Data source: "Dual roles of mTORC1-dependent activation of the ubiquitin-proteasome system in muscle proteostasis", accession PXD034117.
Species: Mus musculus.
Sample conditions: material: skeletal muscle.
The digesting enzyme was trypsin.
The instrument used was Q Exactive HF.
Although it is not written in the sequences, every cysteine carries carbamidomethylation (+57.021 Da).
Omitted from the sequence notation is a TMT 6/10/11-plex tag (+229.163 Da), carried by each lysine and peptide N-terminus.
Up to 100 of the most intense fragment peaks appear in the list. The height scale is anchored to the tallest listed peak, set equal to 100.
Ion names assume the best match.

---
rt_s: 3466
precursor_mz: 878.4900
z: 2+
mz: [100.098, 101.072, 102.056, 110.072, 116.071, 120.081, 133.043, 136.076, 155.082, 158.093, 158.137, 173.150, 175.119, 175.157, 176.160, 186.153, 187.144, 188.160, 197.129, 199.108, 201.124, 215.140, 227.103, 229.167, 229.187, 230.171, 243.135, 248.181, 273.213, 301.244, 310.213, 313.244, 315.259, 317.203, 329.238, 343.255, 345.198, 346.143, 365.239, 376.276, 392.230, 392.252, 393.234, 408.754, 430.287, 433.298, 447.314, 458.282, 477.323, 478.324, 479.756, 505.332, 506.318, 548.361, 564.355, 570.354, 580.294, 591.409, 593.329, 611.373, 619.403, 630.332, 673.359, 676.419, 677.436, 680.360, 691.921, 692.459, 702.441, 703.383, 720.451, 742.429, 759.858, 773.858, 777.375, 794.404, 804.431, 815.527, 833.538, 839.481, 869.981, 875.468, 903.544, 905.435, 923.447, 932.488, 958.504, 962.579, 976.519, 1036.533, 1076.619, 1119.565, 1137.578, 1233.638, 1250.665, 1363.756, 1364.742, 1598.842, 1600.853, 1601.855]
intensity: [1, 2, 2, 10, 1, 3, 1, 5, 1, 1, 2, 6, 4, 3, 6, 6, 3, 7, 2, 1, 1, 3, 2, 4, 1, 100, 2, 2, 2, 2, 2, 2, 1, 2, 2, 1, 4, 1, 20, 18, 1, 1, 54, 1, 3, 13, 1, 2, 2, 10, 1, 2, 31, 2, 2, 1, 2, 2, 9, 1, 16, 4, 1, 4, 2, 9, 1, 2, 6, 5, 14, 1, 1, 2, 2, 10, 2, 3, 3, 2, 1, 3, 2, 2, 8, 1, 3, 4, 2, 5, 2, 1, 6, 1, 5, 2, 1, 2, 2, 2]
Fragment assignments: y1 +K at 376.28, y2 +G at 433.30, y3 +C at 593.33, y4 +S at 680.36, y5 +N at 794.40, y6 +E at 923.45, y7 +L at 1036.53, y8 +T at 1137.58, y9 +L at 1250.67, y10 +I at 1363.76, b1 +Y at 393.23, b2 +I at 506.32, b3 +L at 619.40, b4 +T at 720.45, b5 +L at 833.54, b6 +E at 962.58, b7 +N at 1076.62, y5-NH3 at 777.38, y6-H2O at 905.44, y8-H2O at 1119.57, y9-NH3 at 1233.64, b4-H2O at 702.44, b5-H2O at 815.53, a1 at 365.24, a2 at 478.32, a3 at 591.41, a4 at 692.46, precursor-NH3++ at 869.98, int(LT-CO) at 187.14, int(LT-H2O) at 197.13, int(LT) at 215.14, int(LE) at 243.14, E immonium at 102.06, C(cam) immonium at 133.04, Y immonium at 136.08, intact tag at 230.17
Call: YILTLENSCGK [confident, 99%]
Molecular formula: C72[13C]8H132N16[15N]2O23S | Calculated monoisotopic mass: 1754.9643 Da | Intensity explained: 71% | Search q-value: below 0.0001 | From protein: Titin (Ttn, A2ASS6) | Location: 21553-21563 | Protein's organism: Mus musculus | Precursor neutral mass: 1754.965 Da | Residues the ladder does not order: none